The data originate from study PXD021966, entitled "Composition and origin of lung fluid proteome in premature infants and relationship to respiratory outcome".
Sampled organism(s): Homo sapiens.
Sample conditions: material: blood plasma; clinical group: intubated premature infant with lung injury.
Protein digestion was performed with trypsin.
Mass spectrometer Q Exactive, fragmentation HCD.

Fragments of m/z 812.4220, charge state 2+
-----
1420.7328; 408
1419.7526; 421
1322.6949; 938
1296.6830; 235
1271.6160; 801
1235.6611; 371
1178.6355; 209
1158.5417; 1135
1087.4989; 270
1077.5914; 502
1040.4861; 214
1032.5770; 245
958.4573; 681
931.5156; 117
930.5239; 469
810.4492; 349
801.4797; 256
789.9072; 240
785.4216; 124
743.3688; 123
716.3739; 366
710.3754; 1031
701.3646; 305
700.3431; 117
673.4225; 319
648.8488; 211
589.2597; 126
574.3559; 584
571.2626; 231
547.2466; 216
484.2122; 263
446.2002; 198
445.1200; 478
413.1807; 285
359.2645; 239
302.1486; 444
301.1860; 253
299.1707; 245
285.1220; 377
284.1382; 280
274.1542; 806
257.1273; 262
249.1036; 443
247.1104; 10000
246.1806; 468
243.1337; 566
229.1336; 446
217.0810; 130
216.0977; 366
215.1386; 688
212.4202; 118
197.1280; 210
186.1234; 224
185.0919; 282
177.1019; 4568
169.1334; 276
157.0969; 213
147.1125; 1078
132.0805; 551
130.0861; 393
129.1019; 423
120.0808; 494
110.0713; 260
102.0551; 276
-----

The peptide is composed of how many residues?
Number of residues: 14.

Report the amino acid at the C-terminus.
That is lysine (K).

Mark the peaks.
immonium E at 102.0551 | immonium F at 120.0808 | y(1)-H2O at 129.1019 | y(1)-NH3 at 130.0861 | y(1) at 147.1125 | a(1) at 177.1019 | y(2) at 246.1806 | a(2) at 274.1542 | b(2)-H2O at 284.1382 | b(2) at 302.1486 | y(3) at 359.2645 | b(4) at 446.2002 | b(5) at 547.2466 | y(5) at 574.3559 | y(6) at 673.4225 | y(13)-H2O++ at 701.3646 | y(13)++ at 710.3754 | y(7) at 801.4797 | y(8) at 930.5239 | y(9) at 1077.5914 | y(10) at 1178.6355 | y(11) at 1235.6611 | y(12) at 1322.6949 | y(13) at 1419.7526

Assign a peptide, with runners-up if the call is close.
[Carbamidomethyl]-FPSGTFEQVSQLVK
Probability correct: 0.85
Close rivals: anything else (confidence 0.15)

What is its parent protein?
Vitamin D-binding protein (GC, P02774), residues 52 to 65.

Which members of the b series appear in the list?
b2, b4 and b5.

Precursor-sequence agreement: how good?
theoretical_mz=812.4225; error=-0.6 ppm.

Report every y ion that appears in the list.
y1, y2, y3, y5, y6, y7, y8, y9, y10, y11, y12 and y13.